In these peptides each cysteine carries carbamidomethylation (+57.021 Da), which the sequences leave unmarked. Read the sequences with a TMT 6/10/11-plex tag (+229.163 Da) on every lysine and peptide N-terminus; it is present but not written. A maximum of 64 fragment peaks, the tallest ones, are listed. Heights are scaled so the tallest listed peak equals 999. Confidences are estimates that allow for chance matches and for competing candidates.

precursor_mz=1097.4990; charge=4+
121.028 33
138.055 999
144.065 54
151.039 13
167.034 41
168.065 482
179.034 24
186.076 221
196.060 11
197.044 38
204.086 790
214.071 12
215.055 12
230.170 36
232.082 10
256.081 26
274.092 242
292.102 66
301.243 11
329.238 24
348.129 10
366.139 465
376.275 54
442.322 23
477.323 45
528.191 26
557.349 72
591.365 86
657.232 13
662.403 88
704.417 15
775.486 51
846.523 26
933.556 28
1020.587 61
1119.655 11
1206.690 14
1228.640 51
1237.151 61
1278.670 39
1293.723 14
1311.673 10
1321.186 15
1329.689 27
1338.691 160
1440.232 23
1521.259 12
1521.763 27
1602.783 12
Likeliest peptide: VIDFN(+1913.68)CTTSSVSSALANTK
Match confidence: 90%
Modifications: an N-glycan of composition HexNAc4Hex5NeuAc1 on N5
Elemental formula: C173[13C]8H298N30[15N]2O89S
Error: -0.8 ppm
Cleavages seen: 15 of 18
Protein match: Histidine-rich glycoprotein (HRG, P04196)
Protein positions: 121-139
Peak labels:
121.028 33 n/a
138.055 999 ox HexNAc fragment
144.065 54 ox HexNAc fragment
151.039 13 n/a
167.034 41 n/a
168.065 482 ox HexNAc-2H2O
179.034 24 n/a
186.076 221 ox HexNAc-H2O
196.060 11 n/a
197.044 38 n/a
204.086 790 ox HexNAc
214.071 12 n/a
215.055 12 n/a
230.170 36 intact tag
232.082 10 n/a
256.081 26 n/a
274.092 242 ox NeuAc-H2O
292.102 66 ox NeuAc
301.243 11 a1
329.238 24 b1
348.129 10 n/a
366.139 465 ox HexHexNAc
376.275 54 y1
442.322 23 b2
477.323 45 y2
528.191 26 ox Hex2HexNAc
557.349 72 b3
591.365 86 y3
657.232 13 ox HexHexNAcNeuAc
662.403 88 y4
704.417 15 b4
775.486 51 y5
846.523 26 y6
933.556 28 y7
1020.587 61 y8
1119.655 11 y9
1206.690 14 y10
1228.640 51 n/a
1237.151 61 Y0^2+
1278.670 39 n/a
1293.723 14 y11
1311.673 10 n/a
1321.186 15 n/a
1329.689 27 n/a
1338.691 160 Y1^2+
1440.232 23 Y2^2+
1521.259 12 Y3^2+
1521.763 27 Y3^2+ iso1
1602.783 12 n/a

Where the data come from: The biological material was derived from Homo sapiens. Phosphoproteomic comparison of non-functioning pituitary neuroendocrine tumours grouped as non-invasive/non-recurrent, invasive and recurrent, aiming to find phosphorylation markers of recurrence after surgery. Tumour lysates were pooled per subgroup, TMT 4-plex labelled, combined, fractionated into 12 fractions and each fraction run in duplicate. Conditions of this sample: material: pituitary tumour tissue; clinical group: non-functioning pituitary tumour; extract: TiO2 phosphopeptide enrichment; tmt channels: non-invasive/non-recurrent (126), invasive (127, 129), recurrent (130); fraction: bRPLC fraction 11. The digest was prepared with trypsin. The measurements used LTQ Orbitrap as the mass spectrometer and HCD for fragmentation.